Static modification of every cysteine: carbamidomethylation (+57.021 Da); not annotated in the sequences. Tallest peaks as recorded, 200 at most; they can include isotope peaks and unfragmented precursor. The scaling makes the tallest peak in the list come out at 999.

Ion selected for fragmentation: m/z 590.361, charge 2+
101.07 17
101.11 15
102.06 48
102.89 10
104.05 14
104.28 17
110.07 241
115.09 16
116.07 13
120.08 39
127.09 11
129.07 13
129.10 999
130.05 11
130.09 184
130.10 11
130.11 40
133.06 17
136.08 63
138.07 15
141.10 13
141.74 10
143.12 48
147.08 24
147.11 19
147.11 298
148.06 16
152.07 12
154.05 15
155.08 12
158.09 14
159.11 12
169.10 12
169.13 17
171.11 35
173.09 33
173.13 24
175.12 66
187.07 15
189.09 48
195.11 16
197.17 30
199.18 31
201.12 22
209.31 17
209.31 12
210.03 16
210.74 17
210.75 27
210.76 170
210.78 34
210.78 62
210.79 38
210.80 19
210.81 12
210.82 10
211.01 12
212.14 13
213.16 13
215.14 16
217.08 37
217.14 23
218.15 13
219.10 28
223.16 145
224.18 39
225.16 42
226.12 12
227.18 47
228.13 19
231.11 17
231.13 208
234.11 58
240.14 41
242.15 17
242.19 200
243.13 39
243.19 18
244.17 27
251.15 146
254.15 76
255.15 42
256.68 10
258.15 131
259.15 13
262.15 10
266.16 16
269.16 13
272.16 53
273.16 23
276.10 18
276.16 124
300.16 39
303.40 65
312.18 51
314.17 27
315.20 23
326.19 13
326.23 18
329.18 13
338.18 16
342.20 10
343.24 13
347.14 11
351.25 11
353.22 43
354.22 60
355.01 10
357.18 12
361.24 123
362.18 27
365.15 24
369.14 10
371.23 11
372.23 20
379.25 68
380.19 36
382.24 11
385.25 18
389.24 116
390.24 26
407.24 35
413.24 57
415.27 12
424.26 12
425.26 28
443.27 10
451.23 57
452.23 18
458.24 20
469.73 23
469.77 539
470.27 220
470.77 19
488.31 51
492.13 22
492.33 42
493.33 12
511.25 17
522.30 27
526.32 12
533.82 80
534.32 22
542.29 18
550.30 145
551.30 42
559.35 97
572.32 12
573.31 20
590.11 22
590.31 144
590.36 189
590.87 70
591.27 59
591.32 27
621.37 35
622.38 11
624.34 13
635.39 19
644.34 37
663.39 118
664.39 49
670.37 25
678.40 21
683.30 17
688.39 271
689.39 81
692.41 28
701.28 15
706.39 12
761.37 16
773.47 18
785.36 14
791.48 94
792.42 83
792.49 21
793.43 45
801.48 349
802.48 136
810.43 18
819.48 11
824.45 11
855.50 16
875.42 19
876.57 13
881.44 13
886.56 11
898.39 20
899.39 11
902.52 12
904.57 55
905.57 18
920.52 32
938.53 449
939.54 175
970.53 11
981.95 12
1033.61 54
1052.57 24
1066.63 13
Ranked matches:
  LKHIEAVLEK [almost certain, 99%]
Mods: none; Explained intensity: 64%; Neutral mass: 1178.707 Da; Order not fixed by the main ion series: none
Fragment assignments:
101.11	immonium K
102.06	immonium E
110.07	immonium H
129.10	y(1)-H2O
130.09	y(1)-NH3
143.12	internal AV-CO
147.11	y(1)
171.11	internal AV
213.16	internal VL
215.14	internal IE-CO
223.16	internal HI-CO
224.18	b(2)-H2O
225.16	b(2)-NH3
242.19	b(2)
243.13	internal IE
243.19	b(2) iso1
251.15	internal HI
258.15	y(2)-H2O
259.15	y(2)-H2O iso1
266.16	internal KH
276.16	y(2)
300.16	internal EAV
314.17	internal IEA
342.20	internal VLE
351.25	a(3)
361.24	b(3)-H2O
362.18	internal HIE-H2O
371.23	y(3)-H2O
379.25	b(3)
380.19	internal HIE
389.24	y(3)
390.24	y(3) iso1
413.24	internal IEAV
451.23	internal HIEA
452.23	internal HIEA iso1
469.77	y(8)++
470.27	y(8)++ iso1
470.77	y(8)++ iso2
488.31	y(4)
492.33	b(4)
493.33	b(4) iso1
533.82	y(9)++
534.32	y(9)++ iso1
559.35	y(5)
590.36	prec++
590.87	prec++ iso1
621.37	b(5)
622.38	b(5) iso1
670.37	y(6)-H2O
688.39	y(6)
689.39	y(6) iso1
692.41	b(6)
773.47	b(7)-H2O
791.48	b(7)
801.48	y(7)
802.48	y(7) iso1
876.57	a(8)
886.56	b(8)-H2O
904.57	b(8)
905.57	b(8) iso1
920.52	y(8)-H2O
938.53	y(8)
939.54	y(8) iso1
1033.61	b(9)
1066.63	y(9)

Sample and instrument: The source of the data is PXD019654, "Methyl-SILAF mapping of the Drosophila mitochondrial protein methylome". Taxonomy: Drosophila melanogaster. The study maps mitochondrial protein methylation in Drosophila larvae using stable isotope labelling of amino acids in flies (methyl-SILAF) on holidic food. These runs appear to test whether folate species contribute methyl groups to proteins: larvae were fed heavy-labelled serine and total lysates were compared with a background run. Larvae grown on holidic food with light or isotope-labelled serine; total larval proteins reduced, alkylated, trypsin-digested, desalted on C18; LC-MS/MS on Q Exactive HF. Enzyme: trypsin. Tandem mass spectra were obtained by HCD.